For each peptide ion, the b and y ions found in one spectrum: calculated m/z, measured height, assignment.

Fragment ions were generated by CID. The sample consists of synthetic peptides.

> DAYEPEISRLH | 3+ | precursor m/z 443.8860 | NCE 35
-----
156.077(0.020) "y1"
187.071(0.211) "b2"
213.135(0.002) "y3²⁺"
256.651(0.005) "y4²⁺"
269.161(0.007) "y2"
313.193(0.017) "y5²⁺"
350.135(0.051) "b3"
377.714(0.007) "y6²⁺"
426.240(0.761) "y7²⁺"
479.177(0.039) "b4"
490.762(0.274) "y8²⁺"
512.294(0.028) "y4"
531.249(0.008) "b9²⁺"
572.293(1.000) "y9²⁺"
576.230(0.004) "b5"
587.791(0.011) "b10²⁺"
607.812(0.014) "y10²⁺"
625.378(0.018) "y5"
705.273(0.006) "b6"
754.421(0.003) "y6"
818.357(0.001) "b7"
851.473(0.023) "y7"
905.389(0.001) "b8"
980.516(0.001) "y8"
1061.490(0.001) "b9"
-----

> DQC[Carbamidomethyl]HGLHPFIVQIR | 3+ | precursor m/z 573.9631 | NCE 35
-----
175.119(0.057) "y1"
244.093(0.060) "b2"
258.169(0.006) "y4²⁺"
271.095(0.026) "b4²⁺"
288.203(0.060) "y2"
356.148(0.030) "b6²⁺"
388.245(0.021) "y6²⁺"
404.123(0.050) "b3"
416.262(0.114) "y3"
424.677(0.162) "b7²⁺"
436.771(1.000) "y7²⁺"
473.203(0.090) "b8²⁺"
505.301(0.100) "y8²⁺"
515.330(0.270) "y4"
541.182(0.085) "b4"
546.738(0.256) "b9²⁺"
561.843(0.219) "y9²⁺"
590.353(0.180) "y10²⁺"
598.204(0.047) "b5"
603.280(0.086) "b10²⁺"
628.414(0.463) "y5"
652.814(0.064) "b11²⁺"
658.883(0.401) "y11²⁺"
711.288(0.610) "b6"
716.843(0.099) "b12²⁺"
738.898(0.329) "y12²⁺"
773.385(0.081) "b13²⁺"
775.482(0.180) "y6"
802.928(0.021) "y13²⁺"
848.347(0.484) "b7"
872.535(0.342) "y7"
945.400(0.007) "b8"
1009.594(0.028) "y8"
1179.700(0.011) "y10"
1304.620(0.001) "b11"
-----

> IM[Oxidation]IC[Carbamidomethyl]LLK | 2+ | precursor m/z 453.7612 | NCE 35
-----
147.113(0.045) "y1"
260.197(0.035) "y2"
261.127(0.203) "b2"
267.159(0.001) "y4²⁺"
323.701(0.005) "y5²⁺"
373.281(0.034) "y3"
374.211(0.056) "b3"
397.219(0.055) "y6²⁺"
533.312(0.167) "y4"
534.241(0.045) "b4"
646.396(1.000) "y5"
647.326(0.266) "b5"
760.410(0.111) "b6"
793.431(0.208) "y6"
-----

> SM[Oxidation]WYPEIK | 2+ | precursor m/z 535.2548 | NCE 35
-----
235.075(0.200) "b2"
243.650(0.001) "y4²⁺"
260.197(0.088) "y2"
325.181(0.001) "y5²⁺"
389.239(0.015) "y3"
418.221(0.007) "y6²⁺"
421.154(0.141) "b3"
486.292(0.300) "y4"
491.739(0.040) "y7²⁺"
584.217(0.139) "b4"
649.356(0.240) "y5"
681.270(0.009) "b5"
810.313(0.076) "b6"
835.435(1.000) "y6"
923.397(0.084) "b7"
-----

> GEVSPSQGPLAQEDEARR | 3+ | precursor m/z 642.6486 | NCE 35
-----
187.071(0.022) "b2"
201.632(0.001) "y3²⁺"
266.154(0.002) "y4²⁺"
286.140(0.052) "b3"
323.667(0.001) "y5²⁺"
331.220(0.001) "y2"
373.172(0.108) "b4"
388.188(0.001) "y6²⁺"
402.257(0.001) "y3"
452.218(0.006) "y7²⁺"
470.225(0.005) "b5"
487.736(0.001) "y8²⁺"
531.300(0.003) "y4"
544.278(0.001) "y9²⁺"
557.257(0.004) "b6"
592.805(0.016) "y10²⁺"
621.315(0.061) "y11²⁺"
646.327(0.001) "y5"
685.315(0.025) "b7"
685.345(0.025) "y12²⁺"
728.861(0.045) "y13²⁺"
742.337(0.004) "b8"
775.369(0.001) "y6"
777.387(1.000) "y14²⁺"
820.903(0.742) "y15²⁺"
839.389(0.001) "b9"
870.437(0.276) "y16²⁺"
876.413(0.001) "b17²⁺"
952.473(0.001) "b10"
1023.511(0.002) "b11"
1241.623(0.001) "y11"
1395.639(0.001) "b14"
-----

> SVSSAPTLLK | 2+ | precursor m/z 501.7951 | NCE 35
-----
147.113(0.006) "y1"
187.108(0.252) "b2"
260.197(0.013) "y2"
274.140(0.039) "b3"
286.194(0.001) "y5²⁺"
321.713(0.002) "y6²⁺"
361.172(0.015) "b4"
365.229(0.001) "y7²⁺"
373.281(0.006) "y3"
408.745(0.101) "y8²⁺"
432.209(0.059) "b5"
458.279(0.005) "y9²⁺"
474.329(0.017) "y4"
529.262(0.002) "b6"
571.381(0.195) "y5"
630.309(0.003) "b7"
642.419(0.079) "y6"
729.451(0.095) "y7"
743.393(0.009) "b8"
816.483(1.000) "y8"
856.477(0.024) "b9"
915.551(0.001) "y9"
-----

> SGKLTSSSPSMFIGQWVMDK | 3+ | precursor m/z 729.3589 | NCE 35
-----
244.147(0.052) "b5²⁺"
262.140(0.112) "y2"
273.156(0.030) "b3"
331.179(0.002) "b7²⁺"
339.668(0.010) "y5²⁺"
386.240(0.031) "b4"
393.180(0.271) "y3"
423.222(0.011) "b9²⁺"
432.208(0.003) "y7²⁺"
466.738(0.004) "b10²⁺"
487.287(0.082) "b5"
488.750(0.102) "y8²⁺"
492.249(0.210) "y4"
532.258(0.084) "b11²⁺"
562.284(0.132) "y9²⁺"
574.320(0.098) "b6"
605.792(0.268) "b12²⁺"
627.804(0.087) "y10²⁺"
661.352(0.102) "b7"
662.334(0.503) "b13²⁺"
671.320(0.159) "y11²⁺"
678.328(0.202) "y5"
690.845(0.072) "b14²⁺"
719.846(0.485) "y12²⁺"
748.384(0.118) "b8"
754.874(0.136) "b15²⁺"
763.363(0.037) "y13²⁺"
806.387(0.254) "y6"
845.436(0.066) "b9"
847.914(0.217) "b16²⁺"
850.395(0.073) "y15²⁺"
863.408(1.000) "y7"
897.448(0.444) "b17²⁺"
932.468(0.076) "b10"
957.460(0.073) "y17²⁺"
962.968(0.386) "b18²⁺"
976.492(0.330) "y8"
1020.482(0.287) "b19²⁺"
1021.508(0.137) "y18²⁺"
1050.019(0.035) "y19²⁺"
1063.509(0.081) "b11"
1123.560(0.157) "y9"
1210.577(0.065) "b12"
1254.601(0.017) "y10"
1323.661(0.020) "b13"
1341.633(0.013) "y11"
1438.686(0.003) "y12"
1508.741(0.002) "b15"
1525.718(0.002) "y13"
-----